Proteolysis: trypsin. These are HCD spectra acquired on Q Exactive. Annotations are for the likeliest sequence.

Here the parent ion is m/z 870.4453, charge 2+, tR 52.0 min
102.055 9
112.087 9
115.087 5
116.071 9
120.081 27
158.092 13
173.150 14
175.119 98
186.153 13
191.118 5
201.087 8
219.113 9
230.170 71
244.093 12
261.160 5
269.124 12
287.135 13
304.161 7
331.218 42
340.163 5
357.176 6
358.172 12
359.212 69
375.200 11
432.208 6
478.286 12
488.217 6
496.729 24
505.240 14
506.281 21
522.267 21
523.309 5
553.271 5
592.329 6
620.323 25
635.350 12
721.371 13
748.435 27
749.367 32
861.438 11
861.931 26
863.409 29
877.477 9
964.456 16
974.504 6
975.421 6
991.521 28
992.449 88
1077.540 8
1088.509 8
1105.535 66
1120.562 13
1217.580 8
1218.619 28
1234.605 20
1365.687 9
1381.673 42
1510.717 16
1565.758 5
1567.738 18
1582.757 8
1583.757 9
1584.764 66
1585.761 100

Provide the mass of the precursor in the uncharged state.
Computed: 1738.876 Da. Method: (m/z − 1.00728) × 2.

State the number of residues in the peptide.
12 amino acid residues.

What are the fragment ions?
175.119  y(1)+ +R
304.161  y(2)+ +E
375.200  y(3)+ +A
522.267  y(4)+ +F
635.350  y(5)+ +I
748.435  y(6)+ +L
877.477  y(7)+ +E
991.521  y(8)+ +N
1120.562  y(9)+ +E
1234.605  y(10)+ +N
1381.673  y(11)+ +F
359.212  b(1)+ +(tmt)-E
506.281  b(2)+ +F
620.323  b(3)+ +N
749.367  b(4)+ +E
863.409  b(5)+ +N
992.449  b(6)+ +E
1105.535  b(7)+ +L
1218.619  b(8)+ +I
1365.687  b(9)+ +F
1565.758  b(11)+ +AE
158.092  y(1)-NH3+
287.135  y(2)-NH3+
358.172  y(3)-NH3+
505.240  y(4)-NH3+
1217.580  y(10)-NH3+
975.421  b(6)-NH3+
1088.509  b(7)-NH3+
331.218  a(1)+
478.286  a(2)+
592.329  a(3)+
721.371  a(4)+
964.456  a(6)+
1077.540  a(7)+
861.438  p-H2O++
861.931  p-NH3++
191.118  internal FA-CO
201.087  internal AE
219.113  internal FA
244.093  internal NE
261.160  internal IF
357.176  internal NEL
102.055  E immonium
112.087  R-NH3 immonium
120.081  F immonium
230.170  intact tag

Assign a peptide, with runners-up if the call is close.
(tmt)-EFNENELIFAER - 99%

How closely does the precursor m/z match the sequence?
Theoretical m/z 870.4437; mass error +1.8 ppm.

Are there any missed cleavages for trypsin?
Zero missed sites.